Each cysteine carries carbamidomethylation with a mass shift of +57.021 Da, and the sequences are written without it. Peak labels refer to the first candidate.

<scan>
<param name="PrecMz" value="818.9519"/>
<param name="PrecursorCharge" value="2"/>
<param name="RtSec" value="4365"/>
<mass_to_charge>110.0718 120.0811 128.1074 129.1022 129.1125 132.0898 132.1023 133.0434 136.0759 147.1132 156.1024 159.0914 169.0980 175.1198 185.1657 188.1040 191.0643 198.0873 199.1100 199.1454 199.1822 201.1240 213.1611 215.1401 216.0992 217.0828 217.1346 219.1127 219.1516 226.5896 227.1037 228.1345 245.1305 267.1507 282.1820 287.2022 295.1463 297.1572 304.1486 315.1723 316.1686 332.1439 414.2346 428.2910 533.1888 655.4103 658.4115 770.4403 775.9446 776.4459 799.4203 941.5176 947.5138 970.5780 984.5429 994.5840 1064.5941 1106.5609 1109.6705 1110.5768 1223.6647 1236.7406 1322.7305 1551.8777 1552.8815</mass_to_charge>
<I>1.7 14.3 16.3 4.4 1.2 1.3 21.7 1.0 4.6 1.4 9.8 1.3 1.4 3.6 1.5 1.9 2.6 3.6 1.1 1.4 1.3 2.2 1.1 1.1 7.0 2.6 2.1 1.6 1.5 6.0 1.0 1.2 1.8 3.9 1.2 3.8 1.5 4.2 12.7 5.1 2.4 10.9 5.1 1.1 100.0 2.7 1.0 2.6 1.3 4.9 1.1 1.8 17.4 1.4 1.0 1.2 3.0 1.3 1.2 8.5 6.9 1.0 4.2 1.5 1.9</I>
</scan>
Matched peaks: 175.1198 -> y_1 +R, 947.5138 -> y_8, 1110.5768 -> y_9 +Y, 1223.6647 -> y_10 +L, 1322.7305 -> y_11 +V, 216.0992 -> b_2 +NT, 414.2346 -> b_4 +VV, 198.0873 -> b_2-18, 297.1572 -> b_3-18, 188.1040 -> a_2, 120.0811 -> Imm-F, 129.1125 -> Imm-R, 136.0759 -> Imm-Y, 159.0914 -> Imm-W
Best match: NTVVLYPFGWTAIR, probability 0.45; or NTVVLYPFGWTALR, probability 0.45
I/L variants: identical fragment masses.

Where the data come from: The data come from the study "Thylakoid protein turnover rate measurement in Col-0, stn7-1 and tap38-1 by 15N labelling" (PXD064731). The sample material stems from Arabidopsis thaliana. Experimental condition: strain: Col-0; genotype: wild type; treatment: 15N metabolic labelling. Cleaved with trypsin. Instrument used: Orbitrap Exploris 240. Fragmentation used: HCD.